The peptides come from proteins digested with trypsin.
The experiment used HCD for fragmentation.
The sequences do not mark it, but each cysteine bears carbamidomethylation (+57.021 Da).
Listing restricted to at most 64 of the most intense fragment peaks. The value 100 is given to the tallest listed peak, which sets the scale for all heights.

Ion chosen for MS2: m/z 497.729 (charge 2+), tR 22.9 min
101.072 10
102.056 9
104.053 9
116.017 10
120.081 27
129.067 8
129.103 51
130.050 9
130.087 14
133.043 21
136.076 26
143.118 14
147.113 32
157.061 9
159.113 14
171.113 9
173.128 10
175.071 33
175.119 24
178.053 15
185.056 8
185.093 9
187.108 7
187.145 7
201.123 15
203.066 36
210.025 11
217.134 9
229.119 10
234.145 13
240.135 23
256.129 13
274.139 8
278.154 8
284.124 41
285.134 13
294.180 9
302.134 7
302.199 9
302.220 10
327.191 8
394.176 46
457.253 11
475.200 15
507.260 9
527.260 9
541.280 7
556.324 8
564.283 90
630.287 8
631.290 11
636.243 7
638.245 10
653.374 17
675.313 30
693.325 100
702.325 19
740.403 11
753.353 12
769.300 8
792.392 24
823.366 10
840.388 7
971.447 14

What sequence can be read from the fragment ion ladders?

Precursor neutral mass is 993.443 Da (m/z 497.729, charge state 2+).

y-ion ladder, read starting at the C-terminus, from H2O plus a proton (19.018):
y1 147.113: +128.095 = K
y2 234.145: +87.032 = S
y3 394.176: +160.031 = C(+57.02)
y4 507.260: +113.084 = L/I
y5 564.283: +57.023 = G
y6 693.325: +129.042 = E
y7 792.392: +99.067 = V
From the last y ion to the intact peptide (MH+): 202.06 = a gap that may be A + M, or D + S (this step gives no order)

b series, read from the N-terminus, starting from a proton (1.007):
b2 203.066: +202.059 = a gap that may be A + M, or D + S (this step gives no order)
b3 302.134: +99.068 = V

From these steps alone: [202.059 Da]VEGLCSK. Read L as L or I.

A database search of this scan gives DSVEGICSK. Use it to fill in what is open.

- DS: calculated 202.059, observed 202.059
Peptide mass: 993.444 Da (calculated).

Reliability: 99%
Peak labels:
693.325  y6
564.283  y5
129.103  y1-H2O
394.176  y3
284.124  b3-H2O
203.066  b2
175.071  a2
147.113  y1
675.313  y6-H2O
792.392  y7
133.043  immonium C(cam)
201.123  int(VE-CO)
143.118  int(GI-CO)
130.087  y1-NH3
159.113  int(SV-CO)
234.145  y2
229.119  int(VE)
507.260  y4
102.056  immonium E
171.113  int(GI)
274.139  a3
185.056  b2-H2O
302.134  b3
187.108  int(SV)